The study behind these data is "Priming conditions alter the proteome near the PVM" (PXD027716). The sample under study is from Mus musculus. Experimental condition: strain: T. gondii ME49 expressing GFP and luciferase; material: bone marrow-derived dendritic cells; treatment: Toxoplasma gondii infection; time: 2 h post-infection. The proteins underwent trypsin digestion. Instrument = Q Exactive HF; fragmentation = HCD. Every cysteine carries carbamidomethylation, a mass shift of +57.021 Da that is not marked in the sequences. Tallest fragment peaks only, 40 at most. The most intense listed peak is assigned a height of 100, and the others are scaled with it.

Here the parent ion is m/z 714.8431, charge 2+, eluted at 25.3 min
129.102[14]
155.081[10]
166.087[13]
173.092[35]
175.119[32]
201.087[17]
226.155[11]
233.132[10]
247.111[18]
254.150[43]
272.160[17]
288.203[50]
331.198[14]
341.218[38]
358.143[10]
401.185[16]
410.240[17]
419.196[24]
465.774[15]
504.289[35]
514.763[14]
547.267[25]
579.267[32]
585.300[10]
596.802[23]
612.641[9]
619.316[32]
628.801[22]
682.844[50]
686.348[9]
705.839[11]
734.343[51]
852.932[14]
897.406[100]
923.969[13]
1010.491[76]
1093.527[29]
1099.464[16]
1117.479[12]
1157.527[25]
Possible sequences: {"ATVM[+15.9949]LYDDSNKR": "99%"}
Modified residues: oxidation on M4; Chemical formula: C59H97N17O22S; Calculated monoisotopic mass: 1427.6715 Da; Explained intensity: 70%; Backbone bonds with an ion: 8 of 11; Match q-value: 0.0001; Taxon: Mus musculus; Measured neutral mass: 1427.672 Da; Stretches of unproven order: A1-T2, S9-K11
What each peak is:
129.102[14] = ?
155.081[10] = b2-18
166.087[13] = ?
173.092[35] = b2
175.119[32] = y1
201.087[17] = ?
226.155[11] = ?
233.132[10] = ?
247.111[18] = internal VM[+15.9949]
254.150[43] = b3-18
272.160[17] = b3
288.203[50] = ?
331.198[14] = ?
341.218[38] = ?
358.143[10] = ?
401.185[16] = b4-18
410.240[17] = ?
419.196[24] = b4
465.774[15] = ?
504.289[35] = y4
514.763[14] = ?
547.267[25] = y9-64(2+)
579.267[32] = y9(2+)
585.300[10] = ?
596.802[23] = y10-64(2+)
612.641[9] = ?
619.316[32] = y5
628.801[22] = y10(2+)
682.844[50] = precursor-64(2+)
686.348[9] = ?
705.839[11] = precursor-18(2+)
734.343[51] = y6
852.932[14] = ?
897.406[100] = y7
923.969[13] = ?
1010.491[76] = y8
1093.527[29] = y9-64
1099.464[16] = ?
1117.479[12] = ?
1157.527[25] = y9